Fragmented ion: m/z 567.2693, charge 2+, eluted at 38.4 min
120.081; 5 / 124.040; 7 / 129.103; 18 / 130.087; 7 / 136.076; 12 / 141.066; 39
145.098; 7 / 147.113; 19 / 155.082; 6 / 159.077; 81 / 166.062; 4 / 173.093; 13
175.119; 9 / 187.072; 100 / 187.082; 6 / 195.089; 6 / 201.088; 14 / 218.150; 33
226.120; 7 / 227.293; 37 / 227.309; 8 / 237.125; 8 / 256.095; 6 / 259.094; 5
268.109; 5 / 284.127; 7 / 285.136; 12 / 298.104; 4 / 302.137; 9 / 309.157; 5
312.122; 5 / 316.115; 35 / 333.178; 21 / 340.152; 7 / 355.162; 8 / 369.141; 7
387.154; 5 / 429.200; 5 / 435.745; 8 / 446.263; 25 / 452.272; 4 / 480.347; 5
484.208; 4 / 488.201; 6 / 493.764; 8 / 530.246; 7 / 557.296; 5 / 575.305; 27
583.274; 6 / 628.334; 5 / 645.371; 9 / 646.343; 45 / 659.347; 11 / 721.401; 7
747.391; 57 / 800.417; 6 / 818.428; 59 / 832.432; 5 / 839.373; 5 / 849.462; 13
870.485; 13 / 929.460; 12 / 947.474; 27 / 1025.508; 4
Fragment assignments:
187.072 → b(2)
159.077 → a(2)
818.428 → y(8)
747.391 → y(7)
646.343 → y(6)
316.115 → b(3)
218.150 → y(2)
575.305 → y(5)
947.474 → y(9)
446.263 → y(4)
333.178 → y(3)
147.113 → y(1)
129.103 → y(1)-H2O
201.088 → internal EA
173.093 → internal AT
929.460 → y(9)-H2O
302.137 → internal EAT
284.127 → internal EAT-H2O
530.246 → y(10)-NH3++
369.141 → b(4)-H2O
145.098 → internal AT-CO
130.087 → y(1)-NH3
488.201 → b(5)
155.082 → internal AT-H2O
800.417 → y(8)-H2O
557.296 → y(5)-H2O
387.154 → b(4)
429.200 → internal AELD
628.334 → y(6)-H2O
259.094 → internal EE
298.104 → b(3)-H2O
Assignment: GEEATAELDAK (0.99)
Modified residues: none; Elemental formula: C46H76N12O21; Backbone bonds with an ion: 9 of 10; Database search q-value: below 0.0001; Neutral mass: 1132.524 Da

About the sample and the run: The sample under study is from Arabidopsis thaliana. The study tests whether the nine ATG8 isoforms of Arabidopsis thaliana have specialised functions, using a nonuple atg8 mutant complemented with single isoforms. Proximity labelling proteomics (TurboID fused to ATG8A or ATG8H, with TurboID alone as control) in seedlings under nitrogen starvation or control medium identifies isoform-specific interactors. Experimental condition: strain: Col-0; material: seedlings, 7-day-old; extract: streptavidin pull-down of biotinylated proteins, on-bead trypsin digest. Proteins were proteolysed with trypsin. Acquisition: HCD on Orbitrap Exploris 480.